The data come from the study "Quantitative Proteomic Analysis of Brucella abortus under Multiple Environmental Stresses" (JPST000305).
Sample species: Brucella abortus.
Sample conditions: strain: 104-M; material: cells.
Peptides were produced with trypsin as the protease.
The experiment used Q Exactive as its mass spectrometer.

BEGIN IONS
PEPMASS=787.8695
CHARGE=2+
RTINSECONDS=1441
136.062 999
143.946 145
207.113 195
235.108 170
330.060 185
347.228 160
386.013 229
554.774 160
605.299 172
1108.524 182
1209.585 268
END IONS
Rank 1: AYMTGHDEVHSLSK (highly likely)
Modifications: none; Chemical formula: C67H103N19O23S; Monoisotopic mass: 1573.7195 Da; Precursor mass error: +3.1 ppm; Explained intensity: 46%; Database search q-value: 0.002; Species: Brucella abortus; Order taken from the database: A1-Y2, G5-S11, L12-K14
Marked peaks:
207.113: a2
235.108: b2
347.228: y3
554.774: y10^2
605.299: y11^2
1108.524: y10
1209.585: y11